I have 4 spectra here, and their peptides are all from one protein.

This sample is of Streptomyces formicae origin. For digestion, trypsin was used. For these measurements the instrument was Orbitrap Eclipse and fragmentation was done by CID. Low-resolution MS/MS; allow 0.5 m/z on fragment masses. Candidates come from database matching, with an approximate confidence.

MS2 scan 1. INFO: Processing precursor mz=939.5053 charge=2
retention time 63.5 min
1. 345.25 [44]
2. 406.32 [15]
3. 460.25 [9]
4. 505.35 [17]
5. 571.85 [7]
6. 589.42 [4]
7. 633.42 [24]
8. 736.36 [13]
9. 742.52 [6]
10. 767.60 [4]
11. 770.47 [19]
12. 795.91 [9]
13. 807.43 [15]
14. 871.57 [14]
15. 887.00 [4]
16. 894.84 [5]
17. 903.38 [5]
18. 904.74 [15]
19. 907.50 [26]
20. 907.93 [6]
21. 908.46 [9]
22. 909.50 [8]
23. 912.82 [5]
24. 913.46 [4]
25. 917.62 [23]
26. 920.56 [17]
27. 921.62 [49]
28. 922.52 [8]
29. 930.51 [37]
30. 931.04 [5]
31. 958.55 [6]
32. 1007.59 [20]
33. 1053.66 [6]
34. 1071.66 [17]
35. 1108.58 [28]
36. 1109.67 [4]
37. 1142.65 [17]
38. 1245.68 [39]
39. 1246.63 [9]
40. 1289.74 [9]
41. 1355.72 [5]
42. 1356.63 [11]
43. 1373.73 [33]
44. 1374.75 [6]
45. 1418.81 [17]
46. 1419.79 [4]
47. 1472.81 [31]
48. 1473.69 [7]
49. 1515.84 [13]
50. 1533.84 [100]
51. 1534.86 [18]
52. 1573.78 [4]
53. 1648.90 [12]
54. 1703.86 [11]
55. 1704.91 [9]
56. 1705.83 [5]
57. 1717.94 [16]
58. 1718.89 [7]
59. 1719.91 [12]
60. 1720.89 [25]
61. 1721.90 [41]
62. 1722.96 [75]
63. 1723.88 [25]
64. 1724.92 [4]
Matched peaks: y3 +GLR 345.25 | y4 +D 460.25 | y5 +E 589.42 | y6 +F 736.36 | y7 +A 807.43 | y8 +L 920.56 | y9 +S 1007.59 | y10 +T 1108.58 | y11 +H 1245.68 | y12 +Q 1373.73 | y13 +V 1472.81 | b1 +[TMTpro]-T 406.32 | b2 +V 505.35 | b3 +Q 633.42 | b4 +H 770.47 | b5 +T 871.57 | b6 +S 958.55 | b7 +L 1071.66 | b8 +A 1142.65 | b8^2 571.85 | b9 +F 1289.74 | b10 +E 1418.81 | b11 +D 1533.84 | b11^2 767.60 | b12^2 +G 795.91 | b13 +L 1703.86 | y12-18 1355.72 | y12-17 1356.63 | b7-18 1053.66 | b11-18 1515.84 | b12-17 1573.78 | a4 742.52 | parent-18^2 930.51 | y10 isotope 1109.67 | y11 isotope 1246.63 | y12 isotope 1374.75 | b10 isotope 1419.79 | y13 isotope 1473.69 | b11 isotope 1534.86 | b13 isotope 1704.91
Best candidate: [TMTpro]-TVQHTSLAFEDGLR
Posterior probability: 99%
Lower-ranked matches: -

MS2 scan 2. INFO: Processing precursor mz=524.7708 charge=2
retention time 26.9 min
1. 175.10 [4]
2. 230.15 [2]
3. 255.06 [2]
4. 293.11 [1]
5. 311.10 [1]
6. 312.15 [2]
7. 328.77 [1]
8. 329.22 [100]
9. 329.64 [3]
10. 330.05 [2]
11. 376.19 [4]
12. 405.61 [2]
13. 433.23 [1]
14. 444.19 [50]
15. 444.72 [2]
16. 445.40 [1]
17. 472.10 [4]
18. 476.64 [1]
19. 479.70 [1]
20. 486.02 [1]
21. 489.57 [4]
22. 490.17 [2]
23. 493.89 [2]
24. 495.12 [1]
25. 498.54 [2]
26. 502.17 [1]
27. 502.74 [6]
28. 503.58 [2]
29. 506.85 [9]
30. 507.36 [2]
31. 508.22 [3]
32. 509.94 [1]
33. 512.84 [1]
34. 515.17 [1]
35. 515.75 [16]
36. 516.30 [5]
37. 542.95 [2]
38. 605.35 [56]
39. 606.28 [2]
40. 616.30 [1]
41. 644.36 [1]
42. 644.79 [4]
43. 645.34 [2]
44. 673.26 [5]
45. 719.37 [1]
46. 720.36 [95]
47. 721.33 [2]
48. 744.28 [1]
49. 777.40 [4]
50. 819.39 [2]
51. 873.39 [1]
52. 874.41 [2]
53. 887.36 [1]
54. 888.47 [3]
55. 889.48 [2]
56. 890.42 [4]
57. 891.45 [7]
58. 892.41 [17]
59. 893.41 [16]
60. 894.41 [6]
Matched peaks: y1 +R 175.10 | y3 +GP 329.22 | y4 +D 444.19 | y7 +GGD 673.26 | b1 +[TMTpro]-A 376.19 | b3 +GG 490.17 | b4 +D 605.35 | b5 +D 720.36 | b6 +G 777.40 | y3-17 312.15 | parent-18^2 515.75 | b4 isotope 606.28 | b5 isotope 721.33
Best candidate: [TMTpro]-AGGDDGPR
Posterior probability: 99%
Lower-ranked matches: -

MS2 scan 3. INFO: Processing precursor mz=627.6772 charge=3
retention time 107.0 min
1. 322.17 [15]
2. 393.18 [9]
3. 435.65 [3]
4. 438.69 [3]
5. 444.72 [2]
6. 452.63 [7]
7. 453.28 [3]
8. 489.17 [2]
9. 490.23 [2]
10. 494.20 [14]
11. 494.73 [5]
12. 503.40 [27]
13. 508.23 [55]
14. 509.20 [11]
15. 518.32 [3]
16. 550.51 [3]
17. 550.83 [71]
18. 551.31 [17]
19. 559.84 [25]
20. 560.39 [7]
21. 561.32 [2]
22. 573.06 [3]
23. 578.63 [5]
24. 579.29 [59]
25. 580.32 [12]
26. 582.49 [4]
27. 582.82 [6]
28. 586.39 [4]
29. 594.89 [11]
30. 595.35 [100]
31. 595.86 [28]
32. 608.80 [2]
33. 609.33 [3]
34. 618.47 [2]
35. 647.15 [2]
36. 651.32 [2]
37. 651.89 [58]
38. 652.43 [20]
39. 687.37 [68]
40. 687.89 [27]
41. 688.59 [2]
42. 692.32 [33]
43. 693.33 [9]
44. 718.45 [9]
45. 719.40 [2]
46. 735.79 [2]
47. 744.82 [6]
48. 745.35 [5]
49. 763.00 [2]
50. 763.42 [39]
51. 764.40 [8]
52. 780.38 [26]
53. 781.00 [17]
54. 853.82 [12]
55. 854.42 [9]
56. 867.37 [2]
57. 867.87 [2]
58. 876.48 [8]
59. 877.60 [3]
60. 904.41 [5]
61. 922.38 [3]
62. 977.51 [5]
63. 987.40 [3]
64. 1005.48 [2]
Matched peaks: y2 +FR 322.17 | y3 +A 393.18 | y4 +D 508.23 | y5 +A 579.29 | y6 +L 692.32 | y7 +A 763.42 | y8 +L 876.48 | y8^2 438.69 | y9 +T 977.51 | y10^2 +W 582.49 | b3 +[TMTpro]-AAA 518.32 | b6 +EAW 904.41 | b7 +T 1005.48 | b7^2 503.40 | b8^2 +L 559.84 | b9^2 +A 595.35 | b10^2 +L 651.89 | b11^2 +A 687.37 | b13^2 +DA 780.38 | b14^2 +F 853.82 | b7-18^2 494.20 | b8-18^2 550.83 | y4 isotope 509.20 | y5 isotope 580.32 | y6 isotope 693.33 | y7 isotope 764.40 | y8 isotope 877.60
Best candidate: [TMTpro]-AAAEAWTLALADAFR
Posterior probability: 99%
Lower-ranked matches: -

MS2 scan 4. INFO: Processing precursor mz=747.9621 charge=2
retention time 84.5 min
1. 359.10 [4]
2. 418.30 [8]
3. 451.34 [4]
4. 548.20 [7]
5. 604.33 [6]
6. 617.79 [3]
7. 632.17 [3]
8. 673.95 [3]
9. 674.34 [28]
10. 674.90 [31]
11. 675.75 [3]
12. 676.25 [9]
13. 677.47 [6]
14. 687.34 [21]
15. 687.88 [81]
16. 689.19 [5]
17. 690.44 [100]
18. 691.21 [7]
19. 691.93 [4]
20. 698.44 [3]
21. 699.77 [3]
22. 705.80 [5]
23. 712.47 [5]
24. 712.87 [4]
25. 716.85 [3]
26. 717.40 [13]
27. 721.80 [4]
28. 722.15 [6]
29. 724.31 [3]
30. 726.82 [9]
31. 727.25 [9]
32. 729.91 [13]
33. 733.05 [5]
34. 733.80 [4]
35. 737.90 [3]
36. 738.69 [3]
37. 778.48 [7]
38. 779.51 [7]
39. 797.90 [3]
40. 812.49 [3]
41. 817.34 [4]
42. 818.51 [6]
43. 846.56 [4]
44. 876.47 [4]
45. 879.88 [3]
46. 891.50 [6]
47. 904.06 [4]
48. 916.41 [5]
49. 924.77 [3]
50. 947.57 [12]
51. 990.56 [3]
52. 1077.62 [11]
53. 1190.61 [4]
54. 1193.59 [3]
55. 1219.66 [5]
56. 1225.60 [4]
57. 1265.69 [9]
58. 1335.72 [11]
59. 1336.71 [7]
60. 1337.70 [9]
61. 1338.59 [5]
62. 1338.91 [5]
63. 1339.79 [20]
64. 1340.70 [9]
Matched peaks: y2 +K[TMTpro]P 548.20 | y4 +TE 778.48 | y5 +L 891.50 | y6 +W 1077.62 | b1 +[TMTpro]-L 418.30 | b2 +W 604.33 | b3 +L 717.40 | b4 +T 818.51 | b5 +E 947.57 | b6^2 +K[TMTpro] 690.44
Best candidate: [TMTpro]-LWLTEK[TMTpro]P
Posterior probability: 99%
Lower-ranked matches: -

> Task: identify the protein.
L-fuco-beta-pyranose dehydrogenase (KY5_0904c, A0A291Q2T6).

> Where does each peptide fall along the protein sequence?
TVQHTSLAFEDGLR (120-133), AAAEAWTLALADAFR (163-177), AGGDDGPR (179-186), LWLTEKP (240-246).

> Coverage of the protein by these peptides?
Coverage = 44/246 residues = 18%.